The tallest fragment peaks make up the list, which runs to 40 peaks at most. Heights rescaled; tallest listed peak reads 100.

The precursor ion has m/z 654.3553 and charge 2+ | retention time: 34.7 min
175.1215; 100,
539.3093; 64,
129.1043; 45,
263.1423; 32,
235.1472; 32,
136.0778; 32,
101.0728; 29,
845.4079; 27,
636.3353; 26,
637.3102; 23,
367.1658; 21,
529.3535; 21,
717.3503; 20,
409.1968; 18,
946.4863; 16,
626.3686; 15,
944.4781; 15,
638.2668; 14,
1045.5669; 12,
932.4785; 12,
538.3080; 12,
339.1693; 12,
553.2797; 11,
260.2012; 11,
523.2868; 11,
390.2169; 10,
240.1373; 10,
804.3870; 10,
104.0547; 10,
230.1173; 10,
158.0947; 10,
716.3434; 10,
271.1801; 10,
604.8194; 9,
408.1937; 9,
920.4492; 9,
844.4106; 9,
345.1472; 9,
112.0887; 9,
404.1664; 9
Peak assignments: {"263.1423": "b2", "235.1472": "a2", "136.0778": "Y immonium", "101.0728": "Q immonium", "1045.5669": "y9", "932.4785": "y8", "260.2012": "y2", "523.2868": "y9++", "804.3870": "y7", "604.8194": "y10++", "920.4492": "b8"}
Candidates, best first:
1) VYLKDEGDQKL - confident, 99%
Modified residues: none
Molecular formula: C58H94N14O20
Monoisotopic mass: 1306.6769 Da
Precursor mass error: +14.6 ppm
Matched intensity: 26%
Backbone bonds with an ion: 6 of 10
Organism: Brochothrix thermosphacta
Order taken from the database: D5-D8, K10-L11

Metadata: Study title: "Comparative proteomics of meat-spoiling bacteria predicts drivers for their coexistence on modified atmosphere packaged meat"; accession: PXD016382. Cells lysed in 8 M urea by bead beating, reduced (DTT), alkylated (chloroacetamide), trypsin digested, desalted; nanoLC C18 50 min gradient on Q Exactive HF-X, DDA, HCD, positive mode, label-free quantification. Recorded for this sample: material: bacterial cells; medium: meat simulation medium; time: exponential growth phase. Digestion: trypsin. The spectra come from Q Exactive HF-X, and fragmentation was by HCD.